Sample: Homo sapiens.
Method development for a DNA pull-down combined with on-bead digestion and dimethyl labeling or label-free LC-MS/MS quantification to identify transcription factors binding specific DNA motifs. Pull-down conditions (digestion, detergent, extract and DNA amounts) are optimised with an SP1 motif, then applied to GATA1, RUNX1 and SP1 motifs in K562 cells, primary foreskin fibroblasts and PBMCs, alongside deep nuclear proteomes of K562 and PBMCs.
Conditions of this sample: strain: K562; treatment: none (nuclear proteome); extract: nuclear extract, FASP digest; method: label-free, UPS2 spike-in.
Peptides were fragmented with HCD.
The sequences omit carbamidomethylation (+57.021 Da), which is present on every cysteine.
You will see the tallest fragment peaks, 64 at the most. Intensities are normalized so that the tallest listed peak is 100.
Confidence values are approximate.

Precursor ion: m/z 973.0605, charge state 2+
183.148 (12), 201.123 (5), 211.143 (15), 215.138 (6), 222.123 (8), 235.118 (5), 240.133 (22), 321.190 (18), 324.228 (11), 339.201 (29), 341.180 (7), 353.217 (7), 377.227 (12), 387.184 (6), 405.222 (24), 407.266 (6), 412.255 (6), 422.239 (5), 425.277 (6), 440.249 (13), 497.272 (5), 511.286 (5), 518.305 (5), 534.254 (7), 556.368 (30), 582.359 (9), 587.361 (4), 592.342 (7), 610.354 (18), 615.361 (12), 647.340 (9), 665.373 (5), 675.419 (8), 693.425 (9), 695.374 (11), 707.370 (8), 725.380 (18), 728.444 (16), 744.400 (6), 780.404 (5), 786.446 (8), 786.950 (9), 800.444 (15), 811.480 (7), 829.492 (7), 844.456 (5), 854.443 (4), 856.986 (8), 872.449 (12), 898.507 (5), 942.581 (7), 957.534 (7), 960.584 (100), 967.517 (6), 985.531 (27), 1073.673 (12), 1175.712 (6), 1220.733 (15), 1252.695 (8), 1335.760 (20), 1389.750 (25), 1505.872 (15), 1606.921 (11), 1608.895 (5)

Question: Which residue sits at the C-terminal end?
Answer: Leucine or isoleucine, symbol L/I.

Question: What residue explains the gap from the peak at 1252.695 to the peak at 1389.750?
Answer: The gap equals 137.055 and corresponds to histidine (H), which has a residue mass of 137.059.

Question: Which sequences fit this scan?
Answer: (-17.03)-QKVTGLDFIPGLHPILTL (0.99)

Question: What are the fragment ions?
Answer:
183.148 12 IP-CO internal
201.123 5 VT internal
211.143 15 IP internal
215.138 6 y2-H2O
222.123 8 b2-H2O
235.118 5 HP internal
240.133 22 b2
321.190 18 b3-H2O
324.228 11 PIL internal
339.201 29 b3
341.180 7 none
353.217 7 none
377.227 12 none
387.184 6 TGLD internal
405.222 24 PGLH internal
407.266 6 none
412.255 6 a4
422.239 5 b4-H2O
425.277 6 PILT internal
440.249 13 b4
497.272 5 b5
511.286 5 none
518.305 5 none
534.254 7 none
556.368 30 y5
582.359 9 a6
587.361 4 none
592.342 7 b6-H2O
610.354 18 b6
615.361 12 PGLHPI internal
647.340 9 none
665.373 5 none
675.419 8 y6-H2O
693.425 9 y6
695.374 11 b13^2
707.370 8 b7-H2O
725.380 18 b7
728.444 16 none
744.400 6 none
780.404 5 none
786.446 8 none
786.950 9 none
800.444 15 b15^2
811.480 7 none
829.492 7 none
844.456 5 a8
854.443 4 b8-H2O
856.986 8 b16^2
872.449 12 b8
898.507 5 b17-H2O^2
942.581 7 y9-H2O
957.534 7 a9
960.584 100 y9
967.517 6 b9-H2O
985.531 27 b9
1073.673 12 y10
1175.712 6 none
1220.733 15 y11
1252.695 8 b12
1335.760 20 y12
1389.750 25 b13
1505.872 15 y14
1606.921 11 y15
1608.895 5 none

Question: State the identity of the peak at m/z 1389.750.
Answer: At m/z 1389.750 the ion is b13, which denotes the first 13 residues (QKVTGLDFIPGLH), charge 1+.

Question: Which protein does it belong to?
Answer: Leptin (LEP, P41159), residues 55 to 72.